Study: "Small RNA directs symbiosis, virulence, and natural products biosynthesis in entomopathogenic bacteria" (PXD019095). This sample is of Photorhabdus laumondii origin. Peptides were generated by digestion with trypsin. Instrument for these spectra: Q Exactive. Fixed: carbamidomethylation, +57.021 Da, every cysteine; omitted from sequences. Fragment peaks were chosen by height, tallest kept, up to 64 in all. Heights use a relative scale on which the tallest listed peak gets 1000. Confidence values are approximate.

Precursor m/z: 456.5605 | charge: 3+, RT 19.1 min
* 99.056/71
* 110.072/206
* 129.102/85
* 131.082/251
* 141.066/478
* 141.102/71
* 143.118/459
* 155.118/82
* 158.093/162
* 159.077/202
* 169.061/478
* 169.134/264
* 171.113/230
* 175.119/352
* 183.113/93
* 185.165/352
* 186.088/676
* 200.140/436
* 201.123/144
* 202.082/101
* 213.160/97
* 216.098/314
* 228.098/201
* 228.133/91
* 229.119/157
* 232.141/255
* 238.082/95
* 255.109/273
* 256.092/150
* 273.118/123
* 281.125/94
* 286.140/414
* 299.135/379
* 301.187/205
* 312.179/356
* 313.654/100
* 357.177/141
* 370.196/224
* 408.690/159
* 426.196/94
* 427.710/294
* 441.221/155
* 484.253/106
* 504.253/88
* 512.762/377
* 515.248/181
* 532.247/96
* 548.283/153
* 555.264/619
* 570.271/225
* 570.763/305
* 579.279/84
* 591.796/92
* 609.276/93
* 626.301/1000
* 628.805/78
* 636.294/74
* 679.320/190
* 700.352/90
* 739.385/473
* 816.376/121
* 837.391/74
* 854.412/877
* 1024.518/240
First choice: ANSAGLDLANEHR
Chance of being right: 99%
Mods: none
Precursor error: +0.5 ppm
Explained intensity: 70%
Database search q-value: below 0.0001
Protein match: Bifunctional protein PutA (putA, A0A6L9JJ78)
Neutral mass: 1366.660 Da
Residues the ladder does not order: A1-N2
Annotation:
110.072  immonium H
131.082  int. SA-CO
141.066  int. SA-H2O
143.118  int. GL-CO
158.093  a2+
159.077  int. SA
169.061  b2-NH3+
171.113  int. GL
175.119  y1+
186.088  b2+
201.123  int. LD-CO
202.082  int. NS
216.098  int. SAG
229.119  int. LD
255.109  b3-H2O+
256.092  b3-NH3+
273.118  b3+
286.140  int. GLD
312.179  y2+
313.654  y5++
357.177  int. AGLD
370.196  y6++
427.710  y7++
441.221  y3+
484.253  y8++
504.253  y9-NH3++
512.762  y9++
548.283  y10++
555.264  y4+
591.796  y11++
609.276  y5-NH3+
626.301  y5+
739.385  y6+
837.391  y7-NH3+
854.412  y7+
1024.518  y9+